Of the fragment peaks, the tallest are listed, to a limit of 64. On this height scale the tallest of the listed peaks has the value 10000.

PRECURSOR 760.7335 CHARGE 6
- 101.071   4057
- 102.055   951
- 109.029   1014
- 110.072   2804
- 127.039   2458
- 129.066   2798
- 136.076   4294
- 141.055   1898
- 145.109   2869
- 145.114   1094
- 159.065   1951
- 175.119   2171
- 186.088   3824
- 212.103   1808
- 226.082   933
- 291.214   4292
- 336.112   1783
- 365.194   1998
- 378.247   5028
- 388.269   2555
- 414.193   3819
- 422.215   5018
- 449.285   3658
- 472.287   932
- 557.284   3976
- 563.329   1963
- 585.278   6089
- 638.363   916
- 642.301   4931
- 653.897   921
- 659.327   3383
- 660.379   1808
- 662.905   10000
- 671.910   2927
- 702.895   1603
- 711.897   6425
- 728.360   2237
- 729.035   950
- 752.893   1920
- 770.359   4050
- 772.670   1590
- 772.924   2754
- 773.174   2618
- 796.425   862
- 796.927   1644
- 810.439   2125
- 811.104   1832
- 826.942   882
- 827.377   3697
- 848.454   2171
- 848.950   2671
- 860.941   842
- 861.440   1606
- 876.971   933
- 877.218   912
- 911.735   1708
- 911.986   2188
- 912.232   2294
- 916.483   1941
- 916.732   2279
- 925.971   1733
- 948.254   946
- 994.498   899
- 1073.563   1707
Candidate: (+144.10)-GYGYGQGAGTLSTDK(+144.10)GESLGIK(+144.10)HEEAPGHRPTTNPNASK(+144.10)
Est. probability: 90%
Molecular formula: C185[13C]12H312N56[15N]4O64 | Calculated monoisotopic mass: 4558.3288 Da | Error: +6.3 ppm | Species: Mus musculus | Observed mass: 4558.357 Da
Identified fragments:
| m/z | ion |
|---|---|
| 101.071 | Q immonium |
| 102.055 | E immonium |
| 110.072 | H immonium |
| 136.076 | Y immonium |
| 145.109 | whole tag |
| 186.088 | GAG internal |
| 291.214 | y1 |
| 365.194 | b2 |
| 378.247 | y2 |
| 422.215 | b3 |
| 449.285 | y3 |
| 557.284 | a4 |
| 563.329 | y4 |
| 585.278 | b4 |
| 642.301 | b5 |
| 660.379 | y5 |
| 770.359 | b6 |
| 796.425 | y14^2 |
| 796.927 | y14^2+i |
| 810.439 | y20^3 |
| 827.377 | b7 |
| 860.941 | y15^2 |
| 861.440 | y15^2+i |
| 1073.563 | y9 |

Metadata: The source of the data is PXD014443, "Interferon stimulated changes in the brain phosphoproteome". Sample from Mus musculus. Sample conditions: material: primary astrocytes; extract: singly phosphorylated peptides; fraction: 2. Protein cleavage by trypsin. Instrument used: Q Exactive.